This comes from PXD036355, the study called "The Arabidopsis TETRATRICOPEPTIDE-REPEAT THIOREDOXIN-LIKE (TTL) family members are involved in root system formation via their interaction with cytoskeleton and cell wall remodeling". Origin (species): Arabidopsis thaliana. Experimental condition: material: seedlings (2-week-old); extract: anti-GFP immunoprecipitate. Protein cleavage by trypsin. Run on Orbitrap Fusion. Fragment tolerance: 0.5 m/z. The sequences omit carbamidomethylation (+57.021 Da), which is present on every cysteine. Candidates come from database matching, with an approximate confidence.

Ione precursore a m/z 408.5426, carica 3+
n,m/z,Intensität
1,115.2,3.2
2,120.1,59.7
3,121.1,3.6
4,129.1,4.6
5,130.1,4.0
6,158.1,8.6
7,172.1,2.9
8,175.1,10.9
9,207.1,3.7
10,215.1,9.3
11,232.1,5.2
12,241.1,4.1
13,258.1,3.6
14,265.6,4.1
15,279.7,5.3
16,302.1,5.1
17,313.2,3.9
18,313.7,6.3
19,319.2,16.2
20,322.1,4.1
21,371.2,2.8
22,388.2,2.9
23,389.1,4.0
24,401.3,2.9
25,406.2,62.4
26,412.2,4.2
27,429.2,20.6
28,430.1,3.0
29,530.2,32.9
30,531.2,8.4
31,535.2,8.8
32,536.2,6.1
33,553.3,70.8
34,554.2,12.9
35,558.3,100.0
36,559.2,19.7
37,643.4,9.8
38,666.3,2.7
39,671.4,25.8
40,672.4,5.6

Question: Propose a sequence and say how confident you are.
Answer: TRGNELFSSGR 99%

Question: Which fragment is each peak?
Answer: 175.1 y1, 232.1 y2, 319.2 y3, 406.2 y4, 553.3 y5, 666.3 y6, 258.1 b2, 429.2 b4, 558.3 b5, 279.7 b5^2, 671.4 b6, 302.1 y3-NH3, 388.2 y4-H2O, 535.2 y5-H2O, 241.1 b2-NH3, 412.2 b4-NH3, 643.4 a6, 158.1 y1-NH3 or b3^2, 215.1 y2-NH3 or b4^2, 120.1 imm F, 430.1 b4 13C, 554.2 y5 13C, 559.2 b5 13C, 672.4 b6 13C

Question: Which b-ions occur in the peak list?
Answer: b2, b4, b5 and b6.

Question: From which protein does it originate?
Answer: Inactive TPR repeat-containing thioredoxin TTL3 (TTL3, Q9SIN1), residues 463 to 473; the same sequence is also encoded elsewhere (other genes: 5).